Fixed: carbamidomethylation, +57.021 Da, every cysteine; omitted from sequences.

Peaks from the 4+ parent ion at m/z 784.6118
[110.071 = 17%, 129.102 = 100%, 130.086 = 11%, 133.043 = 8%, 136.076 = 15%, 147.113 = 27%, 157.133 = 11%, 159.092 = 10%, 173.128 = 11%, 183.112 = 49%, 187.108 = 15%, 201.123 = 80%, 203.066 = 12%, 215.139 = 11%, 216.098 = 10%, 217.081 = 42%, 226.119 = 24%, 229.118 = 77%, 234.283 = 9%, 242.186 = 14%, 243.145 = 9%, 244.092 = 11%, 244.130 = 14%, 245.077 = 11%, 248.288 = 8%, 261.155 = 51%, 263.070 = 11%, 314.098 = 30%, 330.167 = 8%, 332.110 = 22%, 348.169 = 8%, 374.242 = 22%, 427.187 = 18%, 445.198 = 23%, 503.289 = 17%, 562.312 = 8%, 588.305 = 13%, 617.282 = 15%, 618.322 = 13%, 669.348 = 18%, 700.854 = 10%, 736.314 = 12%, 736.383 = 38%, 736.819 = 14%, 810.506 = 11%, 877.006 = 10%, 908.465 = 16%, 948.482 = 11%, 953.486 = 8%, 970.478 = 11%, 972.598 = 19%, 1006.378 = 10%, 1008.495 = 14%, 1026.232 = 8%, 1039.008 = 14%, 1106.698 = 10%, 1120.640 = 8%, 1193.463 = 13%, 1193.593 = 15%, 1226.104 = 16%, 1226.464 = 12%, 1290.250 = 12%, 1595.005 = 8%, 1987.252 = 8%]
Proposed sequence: LDSELKNMQDM[Oxidation]VEDYRNKYEDEINK
Conf.: uncertain
Next best: LDSELKNM[Oxidation]QDMVEDYRNKYEDEINK (uncertain)
Too few site-determining ions to place the modification firmly.
Protein: Keratin, type II cytoskeletal 1 (KRT1, P04264); Residues: 252-276; Protein's organism: Homo sapiens; Neutral mass: 3134.418 Da
Matched peaks, assuming the first:
- 147.113: y(1)
- 261.155: y(2)
- 374.242: y(3)
- 503.289: y(4)
- 229.118: b(2)
- 445.198: b(4)
- 129.102: y(1)-H2O
- 130.086: y(1)-NH3
- 243.145: y(2)-H2O
- 244.130: y(2)-NH3
- 427.187: b(4)-H2O
- 669.348: b(6)-NH3
- 201.123: a(2)
- 314.098: internal-DSE-H2O
- 330.167: internal-SEL
- 332.110: internal-DSE
- 562.312: internal-YRNK
- 136.076: imm Y

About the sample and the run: The sample material stems from Homo sapiens. Proteins were proteolysed with trypsin. The method of fragmentation was HCD.